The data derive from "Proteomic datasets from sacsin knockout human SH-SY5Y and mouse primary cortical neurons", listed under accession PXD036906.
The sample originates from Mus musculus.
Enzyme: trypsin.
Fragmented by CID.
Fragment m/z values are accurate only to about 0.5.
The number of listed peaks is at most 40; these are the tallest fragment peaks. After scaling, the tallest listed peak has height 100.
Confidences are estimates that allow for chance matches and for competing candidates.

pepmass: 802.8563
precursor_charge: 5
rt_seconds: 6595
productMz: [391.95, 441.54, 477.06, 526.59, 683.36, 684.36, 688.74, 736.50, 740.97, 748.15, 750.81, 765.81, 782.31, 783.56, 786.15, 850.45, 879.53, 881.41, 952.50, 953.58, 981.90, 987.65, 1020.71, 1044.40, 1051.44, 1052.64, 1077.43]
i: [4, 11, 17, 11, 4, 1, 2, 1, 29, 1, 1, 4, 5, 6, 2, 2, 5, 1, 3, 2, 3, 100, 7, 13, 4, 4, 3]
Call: [+229.1629]-LPENVVAVPNLSEAVQDADLLVFVIPHQFIHK[+229.1629] (confidence 90%)
Modifications: a TMT 6/10/11-plex tag on the N-terminus and a TMT 6/10/11-plex tag on K32
Chemical formula: C181[13C]8H299N43[15N]2O50
Calculated mass: 4009.2447 Da
Error: +0.1 ppm
Intensity explained: 72%
Bond coverage: 6 of 31
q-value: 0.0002
Taxon: Mus musculus
Neutral mass: 4009.245 Da
Marked peaks:
  441.54 b6^2
  477.06 b7^2
  526.59 b8^2
  683.36 b4
  684.36 b4 M+1
  782.31 b5
  783.56 y18^3
  881.41 b6
  952.50 b7
  953.58 b7 M+1
  987.65 y24^3
  1044.40 y26^3
  1051.44 b8